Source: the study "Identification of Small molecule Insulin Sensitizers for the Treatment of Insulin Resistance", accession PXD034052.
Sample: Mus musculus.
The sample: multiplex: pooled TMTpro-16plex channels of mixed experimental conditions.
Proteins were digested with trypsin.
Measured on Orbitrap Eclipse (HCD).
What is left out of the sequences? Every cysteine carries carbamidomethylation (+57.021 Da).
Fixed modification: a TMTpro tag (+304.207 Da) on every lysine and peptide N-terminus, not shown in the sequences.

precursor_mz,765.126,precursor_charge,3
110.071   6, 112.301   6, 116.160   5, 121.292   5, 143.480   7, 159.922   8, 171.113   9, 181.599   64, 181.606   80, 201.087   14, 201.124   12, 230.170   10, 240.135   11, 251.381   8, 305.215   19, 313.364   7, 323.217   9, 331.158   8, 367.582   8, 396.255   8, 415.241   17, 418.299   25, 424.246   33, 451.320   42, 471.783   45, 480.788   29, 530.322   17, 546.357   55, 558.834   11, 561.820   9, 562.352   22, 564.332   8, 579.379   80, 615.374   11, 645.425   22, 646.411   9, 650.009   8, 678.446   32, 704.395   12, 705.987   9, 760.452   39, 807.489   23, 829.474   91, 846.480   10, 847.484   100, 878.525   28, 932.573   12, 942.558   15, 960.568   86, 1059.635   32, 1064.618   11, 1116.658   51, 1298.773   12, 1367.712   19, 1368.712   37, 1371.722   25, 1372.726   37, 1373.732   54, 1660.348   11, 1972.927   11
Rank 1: LQVDSLVGLSVAEVQK - 99%
Modified residues: only the fixed ones; Calculated mass: 2292.3550 Da; Share of listed intensity explained: 57%; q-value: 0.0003; Taxon: Mus musculus; Observed mass: 2292.356 Da
Peak assignments: 171.113: int GL; 201.087: int AE; 201.124: int SL; 305.215: intact tag; 418.299: b1; 451.320: y1; 480.788: y6-NH3++; 546.357: b2; 562.352: y2-NH3; 579.379: y2; 645.425: b3; 678.446: y3; 760.452: b4; 807.489: y4; 829.474: b5-H2O; 847.484: b5; 878.525: y5; 932.573: a6; 942.558: b6-H2O; 960.568: b6; 1059.635: b7; 1064.618: y7; 1116.658: b8; 1298.773: b10-H2O